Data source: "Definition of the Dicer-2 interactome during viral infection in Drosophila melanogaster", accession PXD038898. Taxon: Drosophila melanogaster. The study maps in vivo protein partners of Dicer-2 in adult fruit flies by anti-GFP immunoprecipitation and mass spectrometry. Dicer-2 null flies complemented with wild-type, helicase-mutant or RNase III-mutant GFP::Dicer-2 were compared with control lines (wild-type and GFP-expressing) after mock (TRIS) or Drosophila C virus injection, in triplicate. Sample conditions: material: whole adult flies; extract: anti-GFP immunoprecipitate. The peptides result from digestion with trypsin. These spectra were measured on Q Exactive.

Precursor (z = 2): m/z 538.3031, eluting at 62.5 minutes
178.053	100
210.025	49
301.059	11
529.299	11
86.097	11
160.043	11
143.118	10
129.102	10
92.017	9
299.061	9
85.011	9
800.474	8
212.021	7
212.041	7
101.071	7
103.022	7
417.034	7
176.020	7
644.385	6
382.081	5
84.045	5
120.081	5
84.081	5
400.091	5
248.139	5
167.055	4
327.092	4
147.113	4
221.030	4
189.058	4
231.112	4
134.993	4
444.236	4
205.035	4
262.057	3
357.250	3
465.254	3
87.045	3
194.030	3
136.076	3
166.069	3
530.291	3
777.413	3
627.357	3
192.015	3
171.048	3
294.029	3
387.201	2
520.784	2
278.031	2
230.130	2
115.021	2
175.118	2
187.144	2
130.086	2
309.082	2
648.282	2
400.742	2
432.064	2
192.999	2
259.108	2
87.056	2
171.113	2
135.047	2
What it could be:
1) QFGVNLNRK	90%
PTMs: none; Molecular formula: C47H78N16O13; Precursor mass error: -1.7 ppm; Share of listed intensity explained: 21%; Cleavages seen: 3 of 8; Organism: Drosophila melanogaster; Order not fixed by the main ion series: Q1-F2, G3-V4, N5-R8
Ion assignments:
  529.299 p-H2O++
  86.097 Imm-L/I
  129.102 y1-H2O+
  800.474 y7+
  101.071 a1+
  644.385 y5+
  84.045 Imm-Q-NH3
  120.081 Imm-F
  84.081 Imm-K-NH3
  248.139 a2+
  147.113 y1+
  465.254 b8++
  627.357 y5-NH3+
  130.086 y1-NH3+
  400.742 y7++
  259.108 b2-NH3+
  87.056 Imm-N